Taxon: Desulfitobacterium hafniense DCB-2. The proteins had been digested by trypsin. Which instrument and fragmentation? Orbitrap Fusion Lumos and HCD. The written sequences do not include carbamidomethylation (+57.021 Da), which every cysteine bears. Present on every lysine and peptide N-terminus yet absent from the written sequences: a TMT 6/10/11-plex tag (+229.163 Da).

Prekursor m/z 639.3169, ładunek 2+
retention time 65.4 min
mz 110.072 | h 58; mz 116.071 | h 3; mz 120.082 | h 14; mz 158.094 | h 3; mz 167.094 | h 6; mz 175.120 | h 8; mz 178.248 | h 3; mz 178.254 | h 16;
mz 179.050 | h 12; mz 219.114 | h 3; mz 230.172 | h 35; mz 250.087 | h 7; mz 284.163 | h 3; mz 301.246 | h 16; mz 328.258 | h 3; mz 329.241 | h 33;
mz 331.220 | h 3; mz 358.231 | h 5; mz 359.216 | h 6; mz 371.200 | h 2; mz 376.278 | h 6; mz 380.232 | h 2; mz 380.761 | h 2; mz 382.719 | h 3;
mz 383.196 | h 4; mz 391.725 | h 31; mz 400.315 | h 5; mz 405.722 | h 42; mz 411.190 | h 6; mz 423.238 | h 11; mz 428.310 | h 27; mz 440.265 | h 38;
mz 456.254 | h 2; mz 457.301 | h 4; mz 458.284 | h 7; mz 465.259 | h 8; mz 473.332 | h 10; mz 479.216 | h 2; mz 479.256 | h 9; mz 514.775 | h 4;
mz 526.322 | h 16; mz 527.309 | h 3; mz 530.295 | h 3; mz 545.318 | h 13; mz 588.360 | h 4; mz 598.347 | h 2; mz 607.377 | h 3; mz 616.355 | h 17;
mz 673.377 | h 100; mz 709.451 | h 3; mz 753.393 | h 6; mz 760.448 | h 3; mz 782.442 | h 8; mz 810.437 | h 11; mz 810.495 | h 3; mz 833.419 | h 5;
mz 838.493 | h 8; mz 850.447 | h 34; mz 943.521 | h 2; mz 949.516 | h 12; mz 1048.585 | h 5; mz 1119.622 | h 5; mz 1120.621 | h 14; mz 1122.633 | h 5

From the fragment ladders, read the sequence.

The 2+ precursor ion, m/z 639.3169, has neutral mass 1276.619 Da.

b series | from N-terminus | start H+ (1.007):
b1 359.216: +358.209 = E with the terminal +229.16
b2 458.284: +99.068 = V
b3 545.318: +87.034 = S
b4 616.355: +71.037 = A
b5 673.377: +57.022 = G
b6 810.437: +137.060 = H
Step from the final b ion to the whole peptide (MH+ - H2O): 449.18 = a gap, left open

These singly charged ions give only part of the sequence: EVSAGH<gap 449.18>.

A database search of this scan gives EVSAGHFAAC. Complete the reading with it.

The gap of 449.18 is FAAC[Carbamidomethyl], calculated 449.173.
Total: 1276.607 Da calculated, 1276.619 Da from the precursor.

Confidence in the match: 99%
Ions assigned:
110.07 H immonium
120.08 F immonium
179.05 y1
219.11 int. FA
230.17 tag ion
250.09 y2
331.22 a1
359.22 b1
405.72 b6²⁺
458.28 b2
479.26 b7²⁺
514.78 b8²⁺
527.31 b3-H2O
545.32 b3
588.36 a4
598.35 b4-H2O
616.36 b4
673.38 b5
782.44 a6
810.44 b6